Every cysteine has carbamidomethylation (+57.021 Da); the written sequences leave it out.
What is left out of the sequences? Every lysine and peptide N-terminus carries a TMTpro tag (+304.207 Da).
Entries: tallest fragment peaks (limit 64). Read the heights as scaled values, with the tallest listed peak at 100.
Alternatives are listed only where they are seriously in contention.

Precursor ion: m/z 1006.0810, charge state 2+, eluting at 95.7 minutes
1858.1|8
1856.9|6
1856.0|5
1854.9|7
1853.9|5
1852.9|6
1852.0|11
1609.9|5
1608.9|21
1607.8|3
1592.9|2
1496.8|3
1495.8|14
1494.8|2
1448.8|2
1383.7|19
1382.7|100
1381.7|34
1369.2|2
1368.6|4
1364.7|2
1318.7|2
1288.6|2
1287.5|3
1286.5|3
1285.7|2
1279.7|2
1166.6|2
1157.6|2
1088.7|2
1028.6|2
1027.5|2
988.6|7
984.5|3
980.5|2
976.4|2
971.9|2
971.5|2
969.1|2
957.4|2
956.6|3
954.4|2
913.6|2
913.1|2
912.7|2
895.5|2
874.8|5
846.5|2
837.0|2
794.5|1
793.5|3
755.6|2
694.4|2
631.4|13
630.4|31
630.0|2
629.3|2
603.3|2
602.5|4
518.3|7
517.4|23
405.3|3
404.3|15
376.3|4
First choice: VLIPQEAYVFTGTLR [confident, 99%]
PTMs: only the fixed ones; Elemental formula: C88[13C]7H152N20[15N]2O25; Intensity explained: 34%; Bond coverage: 6 of 14
Peak labels:
a1 376.3
b1 404.3
b1 13C 405.3
b2 517.4
b2 13C 518.3
a3 602.5
b3 630.4
b3 13C 631.4
y6 694.4
y7 793.5
y7 13C 794.5
b6 984.5
y12 1381.7
y13 1494.8
y14 1607.8

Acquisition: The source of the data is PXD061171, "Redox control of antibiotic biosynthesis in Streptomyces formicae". Origin (species): Streptomyces formicae. The sample: material: whole-cell biomass; medium: SFM agar; time: 5 days growth. The proteins were cleaved with trypsin. Setup: Orbitrap Eclipse, CID. Fragment m/z values are accurate only to about 0.5.